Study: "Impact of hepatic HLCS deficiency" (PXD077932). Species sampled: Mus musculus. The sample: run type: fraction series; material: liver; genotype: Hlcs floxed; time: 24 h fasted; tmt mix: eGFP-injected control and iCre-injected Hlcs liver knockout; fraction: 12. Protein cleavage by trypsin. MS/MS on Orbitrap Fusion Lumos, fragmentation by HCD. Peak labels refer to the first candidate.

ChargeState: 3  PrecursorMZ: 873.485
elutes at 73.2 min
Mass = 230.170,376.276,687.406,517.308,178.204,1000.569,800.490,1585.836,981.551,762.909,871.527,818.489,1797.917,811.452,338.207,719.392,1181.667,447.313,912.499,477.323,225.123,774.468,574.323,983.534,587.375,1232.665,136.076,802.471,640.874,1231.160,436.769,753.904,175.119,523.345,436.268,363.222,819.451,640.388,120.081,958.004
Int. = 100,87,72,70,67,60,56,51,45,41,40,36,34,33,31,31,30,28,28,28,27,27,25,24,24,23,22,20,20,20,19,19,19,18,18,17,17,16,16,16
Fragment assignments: y1 = 175.119, y8 = 818.489, y9 = 981.551, y11 = 1181.667, y15 = 1585.836, y17 = 1797.917, b5++ = 517.308, b9++ = 719.392, b10++ = 762.909, b11++ = 819.451, b14++ = 958.004, b10-H2O++ = 753.904, immonium F = 120.081, immonium Y = 136.076, whole tag = 230.170
Suggested sequence: [TMT6plex]-SFK[TMT6plex]PDFGAESIYGGFLLGVR [strong]
Formula: C118[13C]8H190N26[15N]2O32
Calculated monoisotopic mass: 2617.4310 Da
Explained intensity: 40%
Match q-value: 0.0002
Neutral mass: 2617.433 Da